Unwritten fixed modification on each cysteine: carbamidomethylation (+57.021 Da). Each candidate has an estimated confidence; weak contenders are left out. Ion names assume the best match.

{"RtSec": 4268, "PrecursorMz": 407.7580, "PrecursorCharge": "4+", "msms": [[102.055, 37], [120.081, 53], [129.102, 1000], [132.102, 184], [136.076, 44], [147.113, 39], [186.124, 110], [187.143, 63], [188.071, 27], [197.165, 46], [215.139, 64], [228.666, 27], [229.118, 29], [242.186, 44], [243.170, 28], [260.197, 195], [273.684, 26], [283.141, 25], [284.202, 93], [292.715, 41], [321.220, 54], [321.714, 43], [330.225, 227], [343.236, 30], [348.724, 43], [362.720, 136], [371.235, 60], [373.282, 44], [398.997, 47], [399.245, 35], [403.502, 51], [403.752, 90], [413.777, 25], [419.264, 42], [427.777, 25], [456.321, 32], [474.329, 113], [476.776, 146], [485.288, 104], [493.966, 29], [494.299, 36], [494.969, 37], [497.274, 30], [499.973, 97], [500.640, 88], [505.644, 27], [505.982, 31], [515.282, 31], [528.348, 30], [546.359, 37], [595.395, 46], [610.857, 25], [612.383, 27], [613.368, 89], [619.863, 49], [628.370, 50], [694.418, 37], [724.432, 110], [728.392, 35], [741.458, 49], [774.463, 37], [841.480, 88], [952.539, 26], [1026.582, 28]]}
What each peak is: 330.225 -> y6(2+), 260.197 -> y2, 132.102 -> y1, 476.776 -> b8-NH3(2+), 362.720 -> b6-NH3(2+), 474.329 -> y4, 186.124 -> int GK, 724.432 -> b6-NH3, 485.288 -> b8(2+), 403.752 -> parent-NH3(4+) 13C, 500.640 -> y13(3+), 215.139 -> int TI, 187.143 -> y3(2+), 371.235 -> b6(2+), 321.220 -> y6-H2O(2+), 403.502 -> parent-NH3(4+), 628.370 -> b11(2+), 741.458 -> b6, 619.863 -> b11-NH3(2+), 595.395 -> b5-NH3, 242.186 -> b2, 373.282 -> y3, 321.714 -> y6-NH3(2+), 419.264 -> b7-NH3(2+), 292.715 -> y5-H2O(2+), 102.055 -> Imm-E, 774.463 -> y7, 456.321 -> y4-H2O, 343.236 -> int KTI, 229.118 -> int LD, 243.170 -> y2-NH3, 1026.582 -> b9, 228.666 -> y4-H2O(2+), 952.539 -> b8-NH3, 427.777 -> b7(2+)
ID: KIRTIELDGKTIKL, 99%
Modified residues: none
Chemical formula: C73H134N20O21
Share of listed intensity explained: 53%
Cleavages seen: 10 of 13
Neutral mass: 1627.003 Da
Residues the ladder does not order: R3-E6

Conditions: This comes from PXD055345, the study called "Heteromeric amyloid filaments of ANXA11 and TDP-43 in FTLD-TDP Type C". Species sampled: Homo sapiens. For digestion, chymotrypsin was used. The fragmentation method was HCD, and the measurements were made on Q Exactive Plus.